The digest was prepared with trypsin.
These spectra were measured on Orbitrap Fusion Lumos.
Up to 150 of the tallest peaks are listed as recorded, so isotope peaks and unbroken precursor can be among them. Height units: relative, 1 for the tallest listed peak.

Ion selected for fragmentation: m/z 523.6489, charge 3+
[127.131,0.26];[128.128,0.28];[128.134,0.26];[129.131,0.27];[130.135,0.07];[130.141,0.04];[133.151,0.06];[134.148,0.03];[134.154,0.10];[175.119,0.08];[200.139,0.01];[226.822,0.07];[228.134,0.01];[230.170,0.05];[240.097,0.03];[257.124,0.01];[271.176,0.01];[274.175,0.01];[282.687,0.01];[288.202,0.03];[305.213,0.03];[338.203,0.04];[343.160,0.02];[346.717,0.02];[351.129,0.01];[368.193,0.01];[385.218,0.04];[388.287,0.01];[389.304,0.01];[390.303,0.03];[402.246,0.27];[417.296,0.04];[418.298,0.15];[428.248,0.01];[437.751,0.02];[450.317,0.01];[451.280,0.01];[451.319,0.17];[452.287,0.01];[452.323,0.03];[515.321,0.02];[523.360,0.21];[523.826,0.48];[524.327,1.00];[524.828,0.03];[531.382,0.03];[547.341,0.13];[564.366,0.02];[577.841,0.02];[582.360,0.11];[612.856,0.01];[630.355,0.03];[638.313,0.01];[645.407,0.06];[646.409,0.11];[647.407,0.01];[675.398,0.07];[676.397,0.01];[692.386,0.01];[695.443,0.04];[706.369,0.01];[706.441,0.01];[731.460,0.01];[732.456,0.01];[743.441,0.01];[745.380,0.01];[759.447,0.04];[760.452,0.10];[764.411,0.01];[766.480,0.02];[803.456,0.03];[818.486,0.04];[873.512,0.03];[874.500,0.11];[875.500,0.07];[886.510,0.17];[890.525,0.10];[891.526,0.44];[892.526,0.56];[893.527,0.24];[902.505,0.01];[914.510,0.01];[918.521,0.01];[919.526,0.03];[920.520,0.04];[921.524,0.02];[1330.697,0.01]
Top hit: (tmtpro)-LEQQALMK(tmtpro)
Probability correct: 0.99
Calculated monoisotopic mass: 1567.9253 Da; Intensity explained: 33%; Cleavages seen: 7 of 7; Residues the ladder does not order: none
Peaks accounted for: reporter = 127.131, reporter = 128.128, reporter = 128.134, reporter = 129.131, reporter = 130.135, reporter = 130.141, reporter = 133.151, reporter = 134.148, reporter = 134.154, whole tag = 305.213, a1 = 390.303, b1 = 418.298, y1 = 451.319, y1 iso1 = 452.323, b2 = 547.341, y2 = 582.360, b3 = 675.398, b3 iso1 = 676.397, y3 = 695.443, y4 = 766.480, b4 = 803.456, b5 = 874.500, b5 iso1 = 875.500